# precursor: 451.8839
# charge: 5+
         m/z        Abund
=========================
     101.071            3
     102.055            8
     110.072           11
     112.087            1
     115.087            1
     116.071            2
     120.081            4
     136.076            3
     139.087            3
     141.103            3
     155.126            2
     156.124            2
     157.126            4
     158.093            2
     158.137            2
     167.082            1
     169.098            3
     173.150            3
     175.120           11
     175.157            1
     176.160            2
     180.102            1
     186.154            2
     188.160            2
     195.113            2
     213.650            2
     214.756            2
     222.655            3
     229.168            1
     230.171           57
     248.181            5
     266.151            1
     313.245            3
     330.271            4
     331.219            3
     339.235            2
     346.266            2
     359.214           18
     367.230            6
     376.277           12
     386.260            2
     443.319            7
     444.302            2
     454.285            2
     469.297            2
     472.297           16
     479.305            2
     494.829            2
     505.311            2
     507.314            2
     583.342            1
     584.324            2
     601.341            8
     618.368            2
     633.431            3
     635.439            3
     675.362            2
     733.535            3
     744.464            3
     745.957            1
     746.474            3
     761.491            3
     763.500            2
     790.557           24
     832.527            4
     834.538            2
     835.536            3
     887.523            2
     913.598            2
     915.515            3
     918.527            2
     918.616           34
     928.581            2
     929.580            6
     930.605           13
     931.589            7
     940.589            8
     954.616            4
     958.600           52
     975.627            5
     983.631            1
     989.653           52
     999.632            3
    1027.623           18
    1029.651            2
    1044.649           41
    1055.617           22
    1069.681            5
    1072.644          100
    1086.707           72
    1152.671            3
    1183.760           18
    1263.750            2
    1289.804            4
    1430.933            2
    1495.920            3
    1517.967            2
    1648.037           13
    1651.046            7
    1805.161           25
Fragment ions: 376.28 is y1, 733.54 is y2, 790.56 is y3, 918.62 is y4, 989.65 is y5, 1086.71 is y6, 1183.76 is y7, 359.21 is b1, 472.30 is b2, 601.34 is b3, 958.60 is b4, 1072.64 is b5, 1069.68 is y6-NH3, 454.29 is b2-H2O, 940.59 is b4-H2O, 1055.62 is b5-NH3, 1152.67 is b6-NH3, 331.22 is a1, 444.30 is a2, 930.61 is a4, 1044.65 is a5, 141.10 is internal-PA-CO, 169.10 is internal-PA, 195.11 is internal-PP, 266.15 is internal-PPA, 101.07 is imm. Q, 102.06 is imm. E, 230.17 is intact tag
Hits:
#1 (tmt)-EIEK(tmt)NPPAQGK(tmt)K(tmt) (99%)
Molecular formula: C90[13C]16H179N21[15N]4O27; Theoretical neutral mass: 2254.3820 Da; Error: +0.5 ppm; Matched intensity: 69%; Bonds covered: 11 of 11; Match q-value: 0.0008; Protein: RNA-binding protein 12 (RBM12, Q9NTZ6); Organism: Homo sapiens; Order not fixed by the main ion series: none

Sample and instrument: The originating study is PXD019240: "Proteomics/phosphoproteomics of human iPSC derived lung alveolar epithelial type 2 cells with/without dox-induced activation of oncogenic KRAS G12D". The sample comes from Homo sapiens. Conditions of this sample: strain: iPSC line with NKX2-1 GFP and SFTPC tdTomato reporters; material: iPSC-derived alveolar epithelial type 2 cells; genotype: doxycycline-inducible KRAS G12D in AAVS1; extract: whole proteome; tmt mix: doxycycline vs vehicle. Enzyme: trypsin. Acquisition instrument: Q Exactive HF-X. The software merged each recognised isotope cluster into one peak at charge 1.